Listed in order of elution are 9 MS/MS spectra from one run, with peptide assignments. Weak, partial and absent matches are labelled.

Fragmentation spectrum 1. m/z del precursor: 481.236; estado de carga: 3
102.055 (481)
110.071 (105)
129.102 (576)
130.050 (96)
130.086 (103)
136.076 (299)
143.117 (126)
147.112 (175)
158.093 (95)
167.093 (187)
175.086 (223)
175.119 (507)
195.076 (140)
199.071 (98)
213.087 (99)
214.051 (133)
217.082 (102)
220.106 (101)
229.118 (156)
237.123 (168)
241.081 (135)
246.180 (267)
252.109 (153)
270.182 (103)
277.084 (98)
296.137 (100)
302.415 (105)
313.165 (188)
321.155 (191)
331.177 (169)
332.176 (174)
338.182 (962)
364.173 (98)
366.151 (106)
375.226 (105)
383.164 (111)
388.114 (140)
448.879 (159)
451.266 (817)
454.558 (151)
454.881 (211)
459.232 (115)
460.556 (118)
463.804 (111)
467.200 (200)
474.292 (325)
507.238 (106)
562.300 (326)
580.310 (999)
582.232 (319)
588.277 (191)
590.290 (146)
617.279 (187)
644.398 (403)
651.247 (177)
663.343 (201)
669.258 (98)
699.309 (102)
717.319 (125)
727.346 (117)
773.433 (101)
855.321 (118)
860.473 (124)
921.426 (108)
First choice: H(+57.02)GNTDSEGIVEVK
ID confidence: about even, 60%
Other candidates: (+57.02)-HGNTDSEGIVEVK (less likely, 15%)
Precursor neutral mass: 1440.686 Da
Labelled peaks for the first candidate: immonium E at 102.055; immonium H at 110.071; y1-H2O at 129.102; y1-NH3 at 130.086; y1 at 147.112; a1 at 167.093; y2 at 246.180; b2 at 252.109; internal GIV at 270.182; b3 at 366.151; y3 at 375.226; b4 at 467.200; y4 at 474.292; b5 at 582.232; y6 at 644.398; b6-H2O at 651.247; b6 at 669.258; y7 at 773.433; b8 at 855.321; y8 at 860.473

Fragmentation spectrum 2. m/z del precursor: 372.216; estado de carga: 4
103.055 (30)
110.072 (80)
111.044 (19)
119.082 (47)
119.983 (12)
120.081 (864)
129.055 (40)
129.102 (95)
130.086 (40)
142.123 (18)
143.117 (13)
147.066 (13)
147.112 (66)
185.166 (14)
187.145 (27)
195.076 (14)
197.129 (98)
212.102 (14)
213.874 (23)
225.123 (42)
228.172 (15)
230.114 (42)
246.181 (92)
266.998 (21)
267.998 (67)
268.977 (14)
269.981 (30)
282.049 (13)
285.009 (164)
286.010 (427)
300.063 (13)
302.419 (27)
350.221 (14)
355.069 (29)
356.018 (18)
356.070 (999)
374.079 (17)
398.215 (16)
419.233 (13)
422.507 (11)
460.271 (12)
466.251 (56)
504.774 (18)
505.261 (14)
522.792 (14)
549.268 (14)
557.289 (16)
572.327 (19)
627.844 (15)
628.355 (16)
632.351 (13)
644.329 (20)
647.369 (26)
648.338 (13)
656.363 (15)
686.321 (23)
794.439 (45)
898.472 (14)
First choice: ITQVLHFTK(+57.02)DVK
ID confidence: more likely than not, 65%
Other candidates: ITQVLHFTKD(+57.02)VK (less likely, 5%)
Precursor neutral mass: 1484.835 Da
Labelled peaks for the first candidate: immonium H at 110.072; immonium F at 120.081; y1-H2O at 129.102; y1-NH3 at 130.086; y1 at 147.112; a2 at 187.145; b2-H2O at 197.129; y2-H2O at 228.172; y2 at 246.181; internal LHF at 398.215; y7++ at 466.251; y8++ at 522.792; internal FTK(+57.02)D at 549.268; y9++ at 572.327; y10-NH3++ at 627.844; y5 at 647.369; y6 at 794.439

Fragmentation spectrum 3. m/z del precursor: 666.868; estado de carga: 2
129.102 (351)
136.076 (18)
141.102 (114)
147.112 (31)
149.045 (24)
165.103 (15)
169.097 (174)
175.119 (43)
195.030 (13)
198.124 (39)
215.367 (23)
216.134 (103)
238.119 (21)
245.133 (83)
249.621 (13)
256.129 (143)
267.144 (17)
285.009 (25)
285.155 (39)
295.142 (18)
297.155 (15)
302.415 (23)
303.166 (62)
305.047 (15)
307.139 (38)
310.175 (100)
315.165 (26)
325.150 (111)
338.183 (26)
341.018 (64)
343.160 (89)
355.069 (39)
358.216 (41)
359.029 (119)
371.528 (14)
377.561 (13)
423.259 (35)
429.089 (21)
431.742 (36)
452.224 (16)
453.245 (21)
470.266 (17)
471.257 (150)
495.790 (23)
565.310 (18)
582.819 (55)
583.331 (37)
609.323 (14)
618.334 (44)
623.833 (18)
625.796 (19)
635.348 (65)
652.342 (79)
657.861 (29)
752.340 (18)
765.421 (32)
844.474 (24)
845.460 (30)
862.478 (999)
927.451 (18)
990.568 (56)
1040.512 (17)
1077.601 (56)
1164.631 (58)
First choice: PASSKPISINYR
ID confidence: almost certain, 99%
PTMs: none
Chemical formula: C59H97N17O18
Calculated monoisotopic mass: 1331.7197 Da
Backbone bonds with an ion: 11 of 11
Precursor neutral mass: 1331.721 Da
Labelled peaks: immonium Y at 136.076; a2 at 141.102; b2 at 169.097; y1 at 175.119; internal SK-H2O at 198.124; internal SK at 216.134; b3-H2O at 238.119; b3 at 256.129; internal SSK-H2O at 285.155; internal SSK at 303.166; a4 at 315.165; b4-H2O at 325.150; y2 at 338.183; b4 at 343.160; y7++ at 431.742; y3 at 452.224; b5-H2O at 453.245; b5 at 471.257; y8++ at 495.790; y4 at 565.310; y10++ at 582.819; y11++ at 618.334; y5 at 652.342; p-H2O++ at 657.861; y6 at 765.421; y7-H2O at 844.474; y7-NH3 at 845.460; y7 at 862.478; y8 at 990.568; y9 at 1077.601; y10 at 1164.631

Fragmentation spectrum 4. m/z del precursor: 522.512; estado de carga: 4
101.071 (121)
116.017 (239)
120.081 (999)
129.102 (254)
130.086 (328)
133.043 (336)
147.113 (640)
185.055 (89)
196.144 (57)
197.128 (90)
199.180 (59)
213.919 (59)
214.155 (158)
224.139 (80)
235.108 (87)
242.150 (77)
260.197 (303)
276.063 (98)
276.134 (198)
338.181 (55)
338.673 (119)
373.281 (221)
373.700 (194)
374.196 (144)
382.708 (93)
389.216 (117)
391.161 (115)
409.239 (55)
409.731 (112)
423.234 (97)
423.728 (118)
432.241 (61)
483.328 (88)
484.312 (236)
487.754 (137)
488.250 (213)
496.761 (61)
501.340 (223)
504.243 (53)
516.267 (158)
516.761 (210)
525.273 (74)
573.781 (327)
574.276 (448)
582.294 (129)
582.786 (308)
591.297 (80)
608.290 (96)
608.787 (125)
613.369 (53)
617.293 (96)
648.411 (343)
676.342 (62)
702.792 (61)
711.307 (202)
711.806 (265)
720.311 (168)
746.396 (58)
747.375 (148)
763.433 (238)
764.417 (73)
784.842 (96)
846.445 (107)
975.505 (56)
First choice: QLK(+57.02)EHAVEGDC(+57.02)DFQLLK
ID confidence: about even, 40%
Other candidates: QLKEH(+57.02)AVEGDC(+57.02)DFQLLK (less likely, 30%)
Precursor neutral mass: 2086.019 Da
Labelled peaks for the first candidate: a1 at 101.071; immonium F at 120.081; y1-H2O at 129.102; y1-NH3 at 130.086; immonium C(cam) at 133.043; y1 at 147.113; a2 at 214.155; b2-H2O at 224.139; b2 at 242.150; y2 at 260.197; internal DC(+57.02) at 276.063; internal FQ at 276.134; b5-H2O++ at 338.181; b5-NH3++ at 338.673; y3 at 373.281; b6-H2O++ at 373.700; b6-NH3++ at 374.196; b6++ at 382.708; internal FQL at 389.216; internal DFQ at 391.161; b7-H2O++ at 423.234; b7-NH3++ at 423.728; b7++ at 432.241; y4-H2O at 483.328; y4-NH3 at 484.312; b8-H2O++ at 487.754; b8-NH3++ at 488.250; b8++ at 496.761; y4 at 501.340; internal DFQL at 504.243; b9-H2O++ at 516.267; b9-NH3++ at 516.761; b9++ at 525.273; b10-H2O++ at 573.781; b10-NH3++ at 574.276; b10++ at 582.786; y5 at 648.411; b5-NH3 at 676.342; b12-H2O++ at 711.307; b12-NH3++ at 711.806; b12++ at 720.311; b6-H2O at 746.396; b6-NH3 at 747.375; y6 at 763.433; b13-H2O++ at 784.842; b7-NH3 at 846.445

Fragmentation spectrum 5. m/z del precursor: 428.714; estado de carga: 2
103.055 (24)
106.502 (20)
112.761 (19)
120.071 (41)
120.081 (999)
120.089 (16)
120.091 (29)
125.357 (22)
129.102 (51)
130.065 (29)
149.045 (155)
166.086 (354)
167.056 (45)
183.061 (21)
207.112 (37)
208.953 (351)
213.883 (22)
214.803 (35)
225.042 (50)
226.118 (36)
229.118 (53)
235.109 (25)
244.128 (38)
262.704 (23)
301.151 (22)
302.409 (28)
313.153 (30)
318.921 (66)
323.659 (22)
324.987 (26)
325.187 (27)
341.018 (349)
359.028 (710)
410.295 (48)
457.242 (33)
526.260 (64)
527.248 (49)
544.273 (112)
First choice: DKVNSFF
ID confidence: highly likely, 95%
PTMs: none
Chemical formula: C40H57N9O12
Calculated monoisotopic mass: 855.4127 Da
Backbone bonds with an ion: 4 of 6
Precursor neutral mass: 855.413 Da
Labelled peaks: immonium F at 120.081; y1 at 166.086; internal SF-CO at 207.112; b2-H2O at 226.118; internal SF at 235.109; b2 at 244.128; internal VNS at 301.151; y2 at 313.153; b3-H2O at 325.187; b4 at 457.242; b5-H2O at 526.260; b5-NH3 at 527.248; b5 at 544.273

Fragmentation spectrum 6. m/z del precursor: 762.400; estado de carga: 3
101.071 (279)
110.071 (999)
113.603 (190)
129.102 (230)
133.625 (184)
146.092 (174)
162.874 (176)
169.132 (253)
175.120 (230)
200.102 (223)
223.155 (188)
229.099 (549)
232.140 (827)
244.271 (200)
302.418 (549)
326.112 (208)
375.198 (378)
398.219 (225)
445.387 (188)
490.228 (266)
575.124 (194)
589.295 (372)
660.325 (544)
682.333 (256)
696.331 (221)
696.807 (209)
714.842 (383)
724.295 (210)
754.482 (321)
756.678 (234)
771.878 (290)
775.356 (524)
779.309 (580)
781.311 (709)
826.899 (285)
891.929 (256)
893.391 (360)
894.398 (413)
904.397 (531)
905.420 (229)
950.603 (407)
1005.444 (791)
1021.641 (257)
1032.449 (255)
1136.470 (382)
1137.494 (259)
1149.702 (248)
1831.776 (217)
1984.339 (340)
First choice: KILLQGTPVAQMTEDAIDGER
ID confidence: almost certain, 98%
PTMs: none
Chemical formula: C97H165N27O34S
Calculated monoisotopic mass: 2284.1733 Da
Backbone bonds with an ion: 10 of 20
Precursor neutral mass: 2284.178 Da
Labelled peaks: immonium Q at 101.071; b3-H2O++ at 169.132; y1 at 175.120; y5 at 589.295; y6 at 660.325; b7 at 754.482; y7 at 775.356; y8 at 904.397; b9 at 950.603; y9 at 1005.444; b10 at 1021.641; y10 at 1136.470; b11 at 1149.702

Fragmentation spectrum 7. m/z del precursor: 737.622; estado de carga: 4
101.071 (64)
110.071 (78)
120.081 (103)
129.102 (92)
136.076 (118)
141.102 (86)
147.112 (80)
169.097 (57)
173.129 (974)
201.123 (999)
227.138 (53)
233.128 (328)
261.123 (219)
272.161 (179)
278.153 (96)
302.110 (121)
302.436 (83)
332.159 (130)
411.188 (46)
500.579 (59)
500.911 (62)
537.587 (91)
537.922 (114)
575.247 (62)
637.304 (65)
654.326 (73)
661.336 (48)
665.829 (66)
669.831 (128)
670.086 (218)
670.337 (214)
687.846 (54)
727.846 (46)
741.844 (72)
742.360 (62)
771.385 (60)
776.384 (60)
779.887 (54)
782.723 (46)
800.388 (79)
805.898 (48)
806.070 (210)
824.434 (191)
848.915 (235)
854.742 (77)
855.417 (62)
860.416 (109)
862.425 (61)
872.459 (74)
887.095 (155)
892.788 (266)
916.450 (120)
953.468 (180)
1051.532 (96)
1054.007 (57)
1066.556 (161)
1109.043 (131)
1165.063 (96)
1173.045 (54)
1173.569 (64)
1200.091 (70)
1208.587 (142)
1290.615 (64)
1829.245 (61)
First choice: SLAPYAQDTQEK(+57.02)LNHQLEGLTFQMK
ID confidence: less likely, 35%
Other candidates: SLAPYAQDTQEKLNH(+57.02)QLEGLTFQMK (less likely, 25%)
Precursor neutral mass: 2946.459 Da
Labelled peaks for the first candidate: immonium Q at 101.071; immonium H at 110.071; immonium F at 120.081; y1-H2O at 129.102; immonium Y at 136.076; internal AP-CO at 141.102; y1 at 147.112; internal AP at 169.097; a2 at 173.129; b2 at 201.123; y2-NH3 at 261.123; b3 at 272.161; y2 at 278.153; internal APY at 332.159; internal PYAQD at 575.247; y5-NH3 at 637.304; y5 at 654.326; y22++++ at 669.831; y22++++ isotope at 670.086; y22++++ 2nd isotope at 670.337; y13-NH3++ at 771.385; b14-NH3++ at 800.388; y20+++ at 806.070; y7 at 824.434; y21+++ at 860.416; y14++ at 872.459; y22+++ at 892.788; y23+++ at 916.450; y8 at 953.468; y17++ at 1051.532; b18-NH3++ at 1054.007; y9 at 1066.556; y18++ at 1109.043; y20-NH3++ at 1200.091; y20++ at 1208.587

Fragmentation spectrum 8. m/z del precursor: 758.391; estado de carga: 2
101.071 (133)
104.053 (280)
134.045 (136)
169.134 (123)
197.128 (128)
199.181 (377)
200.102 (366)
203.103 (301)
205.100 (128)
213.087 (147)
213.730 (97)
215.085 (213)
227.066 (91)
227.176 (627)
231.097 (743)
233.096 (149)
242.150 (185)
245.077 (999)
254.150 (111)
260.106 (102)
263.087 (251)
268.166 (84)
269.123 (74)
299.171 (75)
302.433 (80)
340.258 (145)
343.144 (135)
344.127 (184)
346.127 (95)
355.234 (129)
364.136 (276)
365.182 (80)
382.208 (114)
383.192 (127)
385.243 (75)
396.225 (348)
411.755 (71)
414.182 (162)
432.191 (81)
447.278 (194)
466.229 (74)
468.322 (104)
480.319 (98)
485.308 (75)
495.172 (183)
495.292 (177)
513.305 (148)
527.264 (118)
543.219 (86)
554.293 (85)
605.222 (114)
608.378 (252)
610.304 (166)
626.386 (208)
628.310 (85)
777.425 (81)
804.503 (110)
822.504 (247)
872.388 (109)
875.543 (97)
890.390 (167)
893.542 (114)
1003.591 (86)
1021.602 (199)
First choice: ILLQGTPVAQMTED
ID confidence: almost certain, 99%
PTMs: none
Chemical formula: C65H110N16O23S
Calculated monoisotopic mass: 1514.7650 Da
Backbone bonds with an ion: 10 of 13
Precursor neutral mass: 1514.767 Da
Labelled peaks: immonium Q at 101.071; immonium M at 104.053; y1 at 134.045; internal PV-CO at 169.134; internal PV at 197.128; a2 at 199.181; internal AQ at 200.102; internal TE-CO at 203.103; internal MT-CO at 205.100; internal TE-H2O at 213.087; internal MT-H2O at 215.085; b2 at 227.176; internal TE at 231.097; internal MT at 233.096; internal LQ at 242.150; y2-H2O at 245.077; internal QM at 260.106; y2 at 263.087; internal PVA at 268.166; internal LQG at 299.171; b3 at 340.258; y3-H2O at 346.127; internal LLQ at 355.234; y3 at 364.136; internal PVAQ at 396.225; internal AQMT at 432.191; b4 at 468.322; y4 at 495.172; internal PVAQM at 527.264; y5-H2O at 605.222; b6-H2O at 608.378; b6 at 626.386; internal PVAQMT at 628.310; b8-H2O at 804.503; b8 at 822.504; y8-H2O at 872.388; b9-H2O at 875.543; y8 at 890.390; b9 at 893.542; b10-H2O at 1003.591; b10 at 1021.602

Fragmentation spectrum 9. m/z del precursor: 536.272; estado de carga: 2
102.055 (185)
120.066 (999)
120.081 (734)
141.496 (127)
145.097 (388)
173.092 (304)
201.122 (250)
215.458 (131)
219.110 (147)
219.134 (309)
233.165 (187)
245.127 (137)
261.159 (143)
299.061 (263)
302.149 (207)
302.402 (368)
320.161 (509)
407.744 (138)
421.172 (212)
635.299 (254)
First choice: TAFISDFAVT
ID confidence: almost certain, 99%
PTMs: none
Chemical formula: C50H74N10O16
Calculated monoisotopic mass: 1070.5284 Da
Backbone bonds with an ion: 5 of 9
Precursor neutral mass: 1070.529 Da
Labelled peaks: y1-H2O at 102.055; y1 at 120.066; immonium F at 120.081; a2 at 145.097; b2 at 173.092; y2-H2O at 201.122; y2 at 219.134; internal FI-CO at 233.165; internal FI at 261.159; b3-H2O at 302.149; b3 at 320.161; internal SDFA at 421.172; b6 at 635.299

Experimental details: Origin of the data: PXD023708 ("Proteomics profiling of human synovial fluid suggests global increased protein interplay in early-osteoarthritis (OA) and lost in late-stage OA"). The sample analysed here came from Homo sapiens. The enzyme used for digestion was trypsin. The spectra come from Q Exactive HF-X, and fragmentation was by HCD.